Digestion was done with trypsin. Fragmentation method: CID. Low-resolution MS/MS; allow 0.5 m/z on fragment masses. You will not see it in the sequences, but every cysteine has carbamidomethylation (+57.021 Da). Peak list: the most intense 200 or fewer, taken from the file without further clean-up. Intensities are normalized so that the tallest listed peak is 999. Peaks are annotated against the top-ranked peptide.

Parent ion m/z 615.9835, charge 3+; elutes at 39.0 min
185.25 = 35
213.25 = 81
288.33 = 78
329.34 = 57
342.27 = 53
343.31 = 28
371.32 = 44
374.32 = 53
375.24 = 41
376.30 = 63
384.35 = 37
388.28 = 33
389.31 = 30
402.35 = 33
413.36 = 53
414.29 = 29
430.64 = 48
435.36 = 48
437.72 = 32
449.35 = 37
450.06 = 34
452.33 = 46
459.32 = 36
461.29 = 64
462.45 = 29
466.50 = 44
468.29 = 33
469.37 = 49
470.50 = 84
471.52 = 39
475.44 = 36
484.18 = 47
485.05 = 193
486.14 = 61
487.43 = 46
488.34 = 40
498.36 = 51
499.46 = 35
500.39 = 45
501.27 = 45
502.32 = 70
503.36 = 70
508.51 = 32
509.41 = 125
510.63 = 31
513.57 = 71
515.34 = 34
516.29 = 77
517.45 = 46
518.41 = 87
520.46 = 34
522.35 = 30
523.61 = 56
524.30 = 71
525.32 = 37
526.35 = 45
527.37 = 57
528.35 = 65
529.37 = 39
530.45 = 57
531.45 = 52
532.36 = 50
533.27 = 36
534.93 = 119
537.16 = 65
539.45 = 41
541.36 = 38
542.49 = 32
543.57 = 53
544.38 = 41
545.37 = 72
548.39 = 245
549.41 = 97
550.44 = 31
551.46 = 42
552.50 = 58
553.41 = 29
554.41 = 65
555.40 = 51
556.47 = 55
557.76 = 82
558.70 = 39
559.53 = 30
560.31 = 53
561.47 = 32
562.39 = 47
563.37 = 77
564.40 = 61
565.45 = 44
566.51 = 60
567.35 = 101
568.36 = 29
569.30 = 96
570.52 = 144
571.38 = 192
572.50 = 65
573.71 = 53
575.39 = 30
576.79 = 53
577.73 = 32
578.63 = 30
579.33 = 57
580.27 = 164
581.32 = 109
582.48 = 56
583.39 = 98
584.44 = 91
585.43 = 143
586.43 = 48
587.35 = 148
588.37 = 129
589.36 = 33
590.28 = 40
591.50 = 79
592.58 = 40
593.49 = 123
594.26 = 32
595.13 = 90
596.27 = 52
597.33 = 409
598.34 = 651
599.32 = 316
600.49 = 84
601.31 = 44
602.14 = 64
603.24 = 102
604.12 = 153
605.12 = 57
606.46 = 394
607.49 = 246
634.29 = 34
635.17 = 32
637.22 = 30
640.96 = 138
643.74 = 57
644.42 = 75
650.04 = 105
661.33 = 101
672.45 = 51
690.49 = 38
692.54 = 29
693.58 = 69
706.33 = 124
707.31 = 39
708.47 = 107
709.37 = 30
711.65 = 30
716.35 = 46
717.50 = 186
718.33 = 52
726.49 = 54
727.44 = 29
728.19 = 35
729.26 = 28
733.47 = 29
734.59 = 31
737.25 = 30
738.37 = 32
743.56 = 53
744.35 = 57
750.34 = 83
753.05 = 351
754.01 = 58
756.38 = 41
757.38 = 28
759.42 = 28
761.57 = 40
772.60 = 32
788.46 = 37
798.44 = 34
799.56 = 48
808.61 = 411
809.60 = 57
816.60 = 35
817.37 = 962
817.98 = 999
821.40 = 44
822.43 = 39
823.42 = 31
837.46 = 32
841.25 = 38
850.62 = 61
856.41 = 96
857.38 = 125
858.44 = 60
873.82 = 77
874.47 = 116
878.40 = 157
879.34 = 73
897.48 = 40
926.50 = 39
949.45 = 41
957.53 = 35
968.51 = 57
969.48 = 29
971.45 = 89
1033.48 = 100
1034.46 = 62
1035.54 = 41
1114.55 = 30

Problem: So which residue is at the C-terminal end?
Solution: Lysine (K).

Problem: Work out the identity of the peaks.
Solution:
213.25	b2
342.27	b3
374.32	y4
461.29	y5
485.05	b9²⁺
548.39	y6
549.41	y6 iso1
560.31	b5
593.49	y13²⁺
640.96	b13-H2O²⁺
650.04	b13²⁺
661.33	b6
706.33	y8
707.31	y8 iso1
708.47	y15-H2O²⁺
717.50	y15²⁺
753.05	y16²⁺
798.44	b7
808.61	y17-H2O²⁺
817.37	y17²⁺
821.40	y9
878.40	y10
879.34	y10 iso1
897.48	b8
949.45	y11
968.51	b9
969.48	b9 iso1

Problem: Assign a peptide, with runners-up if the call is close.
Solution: {"VLEAFTHVAGDSASSGGIK": "99%"}

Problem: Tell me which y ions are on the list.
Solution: y4, y5, y6, y8, y9, y10, y11, y13, y15, y16 and y17.